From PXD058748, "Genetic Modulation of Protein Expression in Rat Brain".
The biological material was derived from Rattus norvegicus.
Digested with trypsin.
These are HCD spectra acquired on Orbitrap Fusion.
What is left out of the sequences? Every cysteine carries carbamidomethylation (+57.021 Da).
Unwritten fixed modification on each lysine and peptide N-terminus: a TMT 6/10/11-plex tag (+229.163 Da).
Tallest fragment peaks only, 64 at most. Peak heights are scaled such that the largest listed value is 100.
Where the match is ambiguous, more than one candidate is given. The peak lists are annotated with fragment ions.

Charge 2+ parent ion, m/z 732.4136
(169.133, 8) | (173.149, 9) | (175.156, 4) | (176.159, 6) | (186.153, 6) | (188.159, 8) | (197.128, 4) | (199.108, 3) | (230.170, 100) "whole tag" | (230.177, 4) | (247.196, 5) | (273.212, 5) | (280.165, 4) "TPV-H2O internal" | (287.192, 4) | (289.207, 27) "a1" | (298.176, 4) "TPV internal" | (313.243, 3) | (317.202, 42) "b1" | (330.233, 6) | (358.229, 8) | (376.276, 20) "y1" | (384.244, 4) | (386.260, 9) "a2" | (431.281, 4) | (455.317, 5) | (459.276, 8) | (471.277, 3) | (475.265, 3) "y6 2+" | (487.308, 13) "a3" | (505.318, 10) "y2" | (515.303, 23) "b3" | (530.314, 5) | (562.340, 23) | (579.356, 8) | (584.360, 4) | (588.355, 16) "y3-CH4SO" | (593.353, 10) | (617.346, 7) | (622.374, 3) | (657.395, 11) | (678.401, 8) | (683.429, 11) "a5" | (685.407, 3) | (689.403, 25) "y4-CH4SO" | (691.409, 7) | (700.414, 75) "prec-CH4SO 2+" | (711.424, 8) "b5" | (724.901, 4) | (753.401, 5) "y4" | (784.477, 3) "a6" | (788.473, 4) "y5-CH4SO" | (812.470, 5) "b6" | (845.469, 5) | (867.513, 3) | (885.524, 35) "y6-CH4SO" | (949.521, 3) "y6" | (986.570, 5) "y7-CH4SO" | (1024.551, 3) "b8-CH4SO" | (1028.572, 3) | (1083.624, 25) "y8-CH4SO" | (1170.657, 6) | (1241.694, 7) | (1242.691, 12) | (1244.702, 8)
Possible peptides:
* SPTPVTM[Oxidation]EK	0.99
Formula: C58[13C]8H112N12[15N]2O20S; Error: +1.3 ppm; Source protein: Transmembrane protein 100 (Tmem100, Q569C0); Residues: 15-23; Organism: Rattus norvegicus; Precursor neutral mass: 1462.813 Da; Residues the ladder does not order: P2-T3, P4-V5